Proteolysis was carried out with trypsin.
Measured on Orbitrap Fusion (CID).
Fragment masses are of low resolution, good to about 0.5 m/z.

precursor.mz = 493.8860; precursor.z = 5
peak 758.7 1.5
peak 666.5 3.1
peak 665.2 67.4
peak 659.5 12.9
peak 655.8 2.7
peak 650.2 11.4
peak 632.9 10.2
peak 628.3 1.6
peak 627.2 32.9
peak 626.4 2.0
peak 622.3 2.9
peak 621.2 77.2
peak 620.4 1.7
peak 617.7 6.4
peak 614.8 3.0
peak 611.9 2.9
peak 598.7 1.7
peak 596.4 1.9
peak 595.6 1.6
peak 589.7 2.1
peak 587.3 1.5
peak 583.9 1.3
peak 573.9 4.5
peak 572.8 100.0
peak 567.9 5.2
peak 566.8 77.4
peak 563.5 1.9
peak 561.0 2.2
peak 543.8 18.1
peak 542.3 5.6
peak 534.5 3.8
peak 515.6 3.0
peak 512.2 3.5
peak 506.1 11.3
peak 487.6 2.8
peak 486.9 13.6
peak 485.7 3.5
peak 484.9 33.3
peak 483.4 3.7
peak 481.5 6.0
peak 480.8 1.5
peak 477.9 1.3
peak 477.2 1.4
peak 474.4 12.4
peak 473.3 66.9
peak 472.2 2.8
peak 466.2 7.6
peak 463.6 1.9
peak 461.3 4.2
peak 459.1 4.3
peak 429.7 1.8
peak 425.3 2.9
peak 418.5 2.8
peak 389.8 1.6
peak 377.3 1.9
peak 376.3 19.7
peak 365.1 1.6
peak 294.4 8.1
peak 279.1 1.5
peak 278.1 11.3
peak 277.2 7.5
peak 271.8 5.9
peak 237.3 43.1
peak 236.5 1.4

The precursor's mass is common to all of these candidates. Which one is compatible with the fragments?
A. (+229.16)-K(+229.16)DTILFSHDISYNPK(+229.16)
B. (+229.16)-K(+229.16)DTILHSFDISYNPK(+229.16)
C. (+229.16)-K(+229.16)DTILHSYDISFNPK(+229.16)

(B)
In terms of matched b and y ions, the counts are 14 for A, 17 for B and 13 for C.

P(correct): 90%
What each peak is: 237.3 = y2++; 294.4 = b1++ or y3++; 376.3 = y1; 377.3 = y1 iso1; 473.3 = y2; 474.4 = y2 iso1; 506.1 = b9+++; 543.8 = b10+++; 572.8 = b11+++; 650.2 = y9++; 665.2 = b13+++